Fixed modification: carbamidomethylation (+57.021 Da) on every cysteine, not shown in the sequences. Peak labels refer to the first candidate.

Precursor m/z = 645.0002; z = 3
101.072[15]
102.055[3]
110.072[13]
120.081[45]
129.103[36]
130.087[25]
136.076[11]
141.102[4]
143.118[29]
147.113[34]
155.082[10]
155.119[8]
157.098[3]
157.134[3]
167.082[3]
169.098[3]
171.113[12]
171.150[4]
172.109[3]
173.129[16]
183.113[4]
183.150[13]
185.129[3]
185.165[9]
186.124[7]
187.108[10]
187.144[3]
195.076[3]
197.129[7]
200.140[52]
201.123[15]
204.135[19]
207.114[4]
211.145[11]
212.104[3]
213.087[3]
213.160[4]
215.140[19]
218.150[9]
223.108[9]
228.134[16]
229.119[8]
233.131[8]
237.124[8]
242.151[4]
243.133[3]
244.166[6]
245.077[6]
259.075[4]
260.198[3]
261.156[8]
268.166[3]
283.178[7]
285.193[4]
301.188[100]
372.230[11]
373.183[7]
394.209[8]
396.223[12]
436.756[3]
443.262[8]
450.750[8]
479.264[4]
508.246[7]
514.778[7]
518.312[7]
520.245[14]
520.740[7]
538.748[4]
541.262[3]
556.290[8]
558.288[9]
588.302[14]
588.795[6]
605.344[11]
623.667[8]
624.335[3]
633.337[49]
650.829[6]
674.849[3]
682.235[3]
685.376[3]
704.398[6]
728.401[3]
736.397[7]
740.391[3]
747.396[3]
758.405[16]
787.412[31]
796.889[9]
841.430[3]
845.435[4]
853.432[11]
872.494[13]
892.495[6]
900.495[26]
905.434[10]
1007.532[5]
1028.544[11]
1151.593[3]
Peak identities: 101.072 [imm(Q)], 120.081 [imm(F)], 129.103 [y1-H2O], 130.087 [y1-NH3], 141.102 [int. AP-CO], 143.118 [int. GL-CO], 147.113 [y1], 155.082 [int. PG], 169.098 [int. AP], 171.113 [int. GL], 173.129 [int. LS-CO], 183.113 [int. LS-H2O], 183.150 [int. IP-CO], 186.124 [y2-H2O], 187.108 [y2-NH3], 201.123 [int. LS], 204.135 [y2], 211.145 [int. IP], 242.151 [int. LQ], 268.166 [int. IPG], 283.178 [y3-H2O], 301.188 [y3], 373.183 [b3], 394.209 [b7++], 396.223 [int. PGLQ], 443.262 [y5], 450.750 [b8++], 508.246 [y10-H2O++], 514.778 [b9++], 518.312 [int. TRFI], 541.262 [y6-NH3], 558.288 [y6], 588.302 [b10++], 605.344 [a5], 623.667 [precursor-CH4SO+++], 633.337 [b5], 650.829 [y13++], 740.391 [y8-H2O], 758.405 [y8], 787.412 [b7], 872.494 [a8], 900.495 [b8], 905.434 [y9], 1028.544 [b9]
Proposed peptide: DTRFIPGLQM[Oxidation]LSDAAPGK, probability 0.99
Elemental formula: C84H137N23O27S
Precursor mass error: +0.7 ppm
Bond coverage: 11 of 17
Species: Homo sapiens
Measured neutral mass: 1931.979 Da
Residues whose order the peaks leave open: D1-R3, F4-I5, P6-G7, L11-S12

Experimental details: Organism: Homo sapiens. Sample details: method: Q Exactive, LC-MS/MS. The proteins had been digested by trypsin. The peptide ions were fragmented by HCD.